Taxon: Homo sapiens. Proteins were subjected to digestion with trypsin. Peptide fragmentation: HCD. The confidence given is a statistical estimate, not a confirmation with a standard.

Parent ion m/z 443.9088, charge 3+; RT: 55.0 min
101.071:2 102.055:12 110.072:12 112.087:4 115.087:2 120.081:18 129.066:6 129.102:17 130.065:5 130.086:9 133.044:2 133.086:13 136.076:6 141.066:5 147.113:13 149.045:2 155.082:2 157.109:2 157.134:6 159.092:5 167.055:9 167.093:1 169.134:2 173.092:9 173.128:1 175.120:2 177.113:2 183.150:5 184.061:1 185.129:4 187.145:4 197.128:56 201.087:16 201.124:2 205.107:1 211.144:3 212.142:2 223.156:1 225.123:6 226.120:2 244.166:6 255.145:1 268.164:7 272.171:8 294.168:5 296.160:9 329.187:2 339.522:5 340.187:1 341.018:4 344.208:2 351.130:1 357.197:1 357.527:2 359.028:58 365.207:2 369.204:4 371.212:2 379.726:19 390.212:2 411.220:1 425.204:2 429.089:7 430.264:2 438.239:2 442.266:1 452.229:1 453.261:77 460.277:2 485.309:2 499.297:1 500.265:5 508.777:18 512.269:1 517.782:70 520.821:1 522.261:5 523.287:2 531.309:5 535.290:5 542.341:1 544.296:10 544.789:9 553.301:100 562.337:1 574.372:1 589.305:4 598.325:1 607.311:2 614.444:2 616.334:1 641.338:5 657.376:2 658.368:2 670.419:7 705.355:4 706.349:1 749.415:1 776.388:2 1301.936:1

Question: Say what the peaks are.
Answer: y1 175.12 | y2 272.17 | y4 531.31 | y5(2+) 344.21 | y6(2+) 379.73 | y7(2+) 453.26 | y8(2+) 517.78 | y9(2+) 553.30 | y9(3+) 369.20 | b2 225.12 | b3 296.16 | b4 425.20 | y1-18 157.11 | y2-17 255.15 | y6-17(2+) 371.21 | y8-18(2+) 508.78 | y9-18(2+) 544.30 | y9-17(2+) 544.79 | a2 197.13 | a3 268.16 | LA-28 internal 157.13 | AE-28 internal 173.09 | LA internal 185.13 | AE internal 201.09 | MKP internal 357.20 | Imm-Q 101.07 | Imm-E 102.06 | Imm-R-17 112.09 | Imm-F 120.08

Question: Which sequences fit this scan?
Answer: (pyro)-QLAEFARMKPR
Posterior probability: 99%
Lower-ranked matches: -